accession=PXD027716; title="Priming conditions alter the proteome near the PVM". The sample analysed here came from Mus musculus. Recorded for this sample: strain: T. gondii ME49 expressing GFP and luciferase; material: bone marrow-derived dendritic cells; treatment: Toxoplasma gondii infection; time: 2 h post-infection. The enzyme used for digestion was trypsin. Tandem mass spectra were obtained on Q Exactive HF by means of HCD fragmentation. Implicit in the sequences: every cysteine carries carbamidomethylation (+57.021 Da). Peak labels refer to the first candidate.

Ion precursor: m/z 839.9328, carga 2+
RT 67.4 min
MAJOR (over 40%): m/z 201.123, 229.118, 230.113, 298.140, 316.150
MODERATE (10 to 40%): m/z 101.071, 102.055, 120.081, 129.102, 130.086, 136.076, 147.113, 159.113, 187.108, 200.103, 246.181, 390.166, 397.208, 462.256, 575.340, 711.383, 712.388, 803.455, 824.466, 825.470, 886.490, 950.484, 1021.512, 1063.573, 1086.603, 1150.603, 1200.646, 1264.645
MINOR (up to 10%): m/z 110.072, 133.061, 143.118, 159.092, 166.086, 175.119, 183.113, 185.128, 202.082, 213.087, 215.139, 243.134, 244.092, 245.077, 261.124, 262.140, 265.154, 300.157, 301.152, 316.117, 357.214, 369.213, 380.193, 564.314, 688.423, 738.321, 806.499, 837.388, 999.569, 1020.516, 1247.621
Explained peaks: 102.055 [E immonium]; 129.102 [y1-H2O]; 130.086 [y1-NH3]; 147.113 [y1]; 159.113 [int(SV-CO)]; 187.108 [int(SV)]; 201.123 [a2]; 202.082 [int(NS)]; 229.118 [b2]; 246.181 [y2]; 298.140 [b3-H2O]; 301.152 [int(SVN)]; 316.150 [b3]; 357.214 [y3-H2O]; 397.208 [b4-H2O]; 462.256 [y4]; 575.340 [y5]; 688.423 [y6]; 803.455 [y7]; 886.490 [y8-CH4SO]; 950.484 [y8]; 999.569 [y9-CH4SO]; 1063.573 [y9]; 1086.603 [y10-CH4SO]; 1150.603 [y10]; 1200.646 [y11-CH4SO]; 1247.621 [y11-NH3]; 1264.645 [y11]
Interpretation: DLSVNSLM(ox)DILSEVK
Confidence in the match: near certain
Mods: oxidation on M8; Elemental formula: C71H123N17O27S; Monoisotopic mass: 1677.8495 Da; Cleavages seen: 12 of 14; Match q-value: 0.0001; Protein match: Ubiquitin-like modifier-activating enzyme 6 (Uba6, Q8C7R4); Order taken from the database: D1-L2, S12-E13